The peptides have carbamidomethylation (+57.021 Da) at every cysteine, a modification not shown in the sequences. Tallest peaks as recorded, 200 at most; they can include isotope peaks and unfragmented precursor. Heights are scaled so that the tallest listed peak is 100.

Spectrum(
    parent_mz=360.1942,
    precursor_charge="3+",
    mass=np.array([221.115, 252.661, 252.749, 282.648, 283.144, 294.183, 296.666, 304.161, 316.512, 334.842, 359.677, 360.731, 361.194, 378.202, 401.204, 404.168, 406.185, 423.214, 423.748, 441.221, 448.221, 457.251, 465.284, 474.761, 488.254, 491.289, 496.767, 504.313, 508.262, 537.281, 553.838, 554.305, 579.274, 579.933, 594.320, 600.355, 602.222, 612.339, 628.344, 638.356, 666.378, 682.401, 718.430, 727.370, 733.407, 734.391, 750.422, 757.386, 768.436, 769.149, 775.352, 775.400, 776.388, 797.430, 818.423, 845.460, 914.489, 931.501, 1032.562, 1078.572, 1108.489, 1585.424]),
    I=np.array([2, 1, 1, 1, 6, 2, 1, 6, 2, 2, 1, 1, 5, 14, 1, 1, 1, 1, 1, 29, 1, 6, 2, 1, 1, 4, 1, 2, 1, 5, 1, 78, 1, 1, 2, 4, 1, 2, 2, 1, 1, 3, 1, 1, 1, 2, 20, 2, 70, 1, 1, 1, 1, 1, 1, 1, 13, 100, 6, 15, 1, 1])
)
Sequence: FYK(hib)LHER, 0.90
Chemical formula: C51H75N13O13 | Precursor mass error: +0.0 ppm
Marked peaks: y3(2+) = 221.12; a2 = 283.14; y2 = 304.16; internal YK(hib) = 378.20; y3-18 = 423.21; y3 = 441.22; y6-18(2+) = 457.25; internal K(hib)LH = 465.28; internal YK(hib)L = 491.29; y4-17 = 537.28; y4 = 554.31; internal YK(hib)LH = 628.34; b4 = 638.36; y5-18 = 750.42; y5 = 768.44; y6 = 931.50; p = 1078.57

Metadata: The sample was sourced from Mus musculus. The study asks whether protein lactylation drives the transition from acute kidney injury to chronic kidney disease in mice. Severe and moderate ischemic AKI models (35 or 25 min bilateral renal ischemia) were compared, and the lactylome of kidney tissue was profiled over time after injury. The digestion used trypsin. Instrument: timsTOF Pro. The software merged each recognised isotope cluster into one peak at charge 1.